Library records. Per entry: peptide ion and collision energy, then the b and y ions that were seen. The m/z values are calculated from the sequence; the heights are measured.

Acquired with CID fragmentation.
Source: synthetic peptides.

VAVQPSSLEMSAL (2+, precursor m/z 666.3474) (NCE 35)
203.139	10	y2
270.181	17	b3
290.171	8	y3
398.240	30	b4
421.212	13	y4
495.293	5	b5
550.254	36	y5
582.325	51	b6
750.370	17	y7
782.441	29	b8
837.402	5	y8
911.483	61	b9
934.455	100	y9
1042.524	27	b10
1062.514	41	y10
1129.556	18	b11
1200.593	14	b12
1232.619	1	y12

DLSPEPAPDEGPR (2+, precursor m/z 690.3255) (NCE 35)
229.118	1	b2
272.172	1	y2
316.150	4	b3
329.193	1	y3
335.661	1	y6^2
371.180	1	y7^2
413.203	1	b4
419.706	6	y8^2
458.236	3	y4
484.228	1	y9^2
532.754	100	y10^2
542.246	7	b5
573.263	1	y5
576.270	38	y11^2
632.812	1	y12^2
639.298	1	b6
670.315	9	y6
710.336	4	b7
741.353	1	y7
807.388	1	b8
838.405	35	y8
922.415	1	b9
967.448	1	y9
1051.458	1	b10
1064.501	11	y10
1108.479	1	b11
1151.533	1	y11
1205.532	1	b12

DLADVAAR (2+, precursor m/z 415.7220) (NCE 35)
175.119	4	y1
208.634	1	y4^2
229.118	48	b2
246.156	7	y2
266.148	1	y5^2
300.155	21	b3
301.666	1	y6^2
317.193	24	y3
358.208	1	y7^2
514.251	17	b5
531.289	38	y5
585.288	5	b6
602.326	100	y6
656.325	2	b7
715.410	1	y7

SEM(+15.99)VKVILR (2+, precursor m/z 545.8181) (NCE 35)
175.119	11	y1
217.082	8	b2
250.681	1	y4^2
288.203	13	y2
296.144	1	b5^2
314.729	1	y5^2
345.678	3	b6^2
364.117	24	b3
364.263	24	y6^2
401.287	33	y3
402.220	7	b7^2
437.781	100	y7^2
458.762	8	b8^2
463.186	17	b4
500.355	70	y4
502.302	17	y8^2
591.281	4	b5
628.450	69	y5
690.349	12	b6
727.519	38	y6
803.433	8	b7
874.554	12	y7
916.517	13	b8
1003.597	1	y8

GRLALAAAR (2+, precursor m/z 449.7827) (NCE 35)
175.119	50	y1
214.130	30	b2
246.156	7	y2
251.161	2	y5^2
256.171	3	b5^2
317.193	17	y3
327.208	13	b7^2
327.214	13	b3
343.221	1	y7^2
362.727	1	b8^2
388.230	54	y4
398.251	8	b4
421.272	12	y8^2
501.314	56	y5
511.335	15	b5
572.352	81	y6
582.372	33	b6
653.409	56	b7
685.436	100	y7
724.446	71	b8
841.537	1	y8

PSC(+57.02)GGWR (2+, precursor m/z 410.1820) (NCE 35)
175.119	10	y1
185.092	30	b2
238.124	1	y4^2
318.140	15	y5^2
345.123	15	b3
361.656	12	y6^2
402.144	43	b4
418.220	8	y3
459.166	3	b5
475.241	56	y4
635.272	100	y5
645.245	7	b6
722.304	65	y6

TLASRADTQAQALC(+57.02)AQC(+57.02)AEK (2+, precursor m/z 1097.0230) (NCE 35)
347.193	5	y3
373.208	1	b4
507.223	23	y4
508.262	7	b10^2
529.309	11	b5
572.291	6	b11^2
589.768	1	y10^2
600.346	9	b6
607.810	1	b12^2
625.287	2	y11^2
635.282	8	y5
664.352	1	b13^2
689.316	3	y12^2
706.319	31	y6
715.373	100	b7
744.367	3	b14^2
797.353	1	y14^2
816.421	11	b8
866.349	69	y7
910.923	1	y16^2
944.480	37	b9
954.439	17	y17^2
959.449	2	b18^2
979.434	39	y8
1015.517	42	b10
1046.499	1	y19^2
1050.471	39	y9
1143.575	56	b11
1178.529	12	y10
1214.612	56	b12
1249.566	21	y11
1327.696	81	b13
1377.625	7	y12
1478.673	71	y13
1487.727	29	b14
1558.764	24	b15
1593.700	6	y14
1664.737	8	y15
1686.823	27	b16
1820.838	1	y16
1846.853	4	b17
1917.891	7	b18
1978.907	1	y18

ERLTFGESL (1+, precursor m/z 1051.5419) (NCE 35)
348.177	1	y3
399.235	2	b3
405.198	1	y4
500.283	2	b4
552.266	2	y5
647.351	4	b5
653.314	2	y6
704.373	14	b6
766.398	2	y7
833.415	88	b7
920.447	51	b8
922.499	100	y8

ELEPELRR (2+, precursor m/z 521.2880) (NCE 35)
175.119	10	y1
243.134	3	b2
287.177	1	y4^2
331.220	1	y2
335.703	100	y5^2
372.177	3	b3
400.225	6	y6^2
434.232	1	b7^2
444.304	13	y3
456.767	59	y7^2
469.229	1	b4
573.347	1	y4
598.272	2	b5
670.399	9	y5
711.356	1	b6
799.442	2	y6
867.457	11	b7
912.526	1	y7

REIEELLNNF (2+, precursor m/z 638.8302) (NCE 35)
280.129	5	y2
286.151	1	b2
329.164	4	b5^2
394.172	8	y3
399.235	4	b3
442.248	5	b7^2
499.269	7	b8^2
507.256	9	y4
528.278	4	b4
556.291	100	b9^2
620.340	15	y5
657.320	7	b5
749.383	1	y6
770.404	13	b6
878.425	1	y7
883.488	20	b7
991.509	1	y8
997.531	9	b8
1111.574	14	b9